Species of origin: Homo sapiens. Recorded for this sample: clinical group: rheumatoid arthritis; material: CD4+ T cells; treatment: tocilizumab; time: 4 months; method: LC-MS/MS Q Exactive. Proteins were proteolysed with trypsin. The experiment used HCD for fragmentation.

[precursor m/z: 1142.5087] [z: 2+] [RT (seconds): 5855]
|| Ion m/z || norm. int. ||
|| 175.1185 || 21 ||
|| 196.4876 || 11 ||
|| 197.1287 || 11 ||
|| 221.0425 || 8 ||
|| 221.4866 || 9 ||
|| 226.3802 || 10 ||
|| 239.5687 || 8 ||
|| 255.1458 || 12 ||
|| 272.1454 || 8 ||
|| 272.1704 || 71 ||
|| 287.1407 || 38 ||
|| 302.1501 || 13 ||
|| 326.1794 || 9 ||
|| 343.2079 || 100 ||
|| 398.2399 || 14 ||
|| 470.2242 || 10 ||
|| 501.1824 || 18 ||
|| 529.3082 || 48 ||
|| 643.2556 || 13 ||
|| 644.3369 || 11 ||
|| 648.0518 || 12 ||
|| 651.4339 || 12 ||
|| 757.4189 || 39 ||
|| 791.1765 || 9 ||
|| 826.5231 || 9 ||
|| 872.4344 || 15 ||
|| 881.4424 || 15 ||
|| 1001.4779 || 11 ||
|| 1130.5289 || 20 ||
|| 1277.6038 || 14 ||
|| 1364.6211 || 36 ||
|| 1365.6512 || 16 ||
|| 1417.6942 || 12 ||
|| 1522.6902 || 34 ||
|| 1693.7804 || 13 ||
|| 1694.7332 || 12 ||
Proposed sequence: [Carbamyl]-MLTDSGGGGTSFEEDLDSVAPR
Match confidence: 0.99
Calculated mass: 2282.9961 Da
Mass error: +2.9 ppm
Backbone bonds with an ion: 13 of 21
Protein: Ankyrin repeat and KH domain-containing protein 1 (ANKHD1, Q8IWZ3)
Peak identities: 175.12 = y1 | 255.15 = y2-NH3 | 272.17 = y2 | 326.18 = y3-NH3 | 343.21 = y3 | 529.31 = y5 | 644.34 = y6 | 757.42 = y7 | 872.43 = y8 | 1001.48 = y9 | 1130.53 = y10 | 1277.60 = y11 | 1364.62 = y12 | 1522.69 = y14 | 1693.78 = y17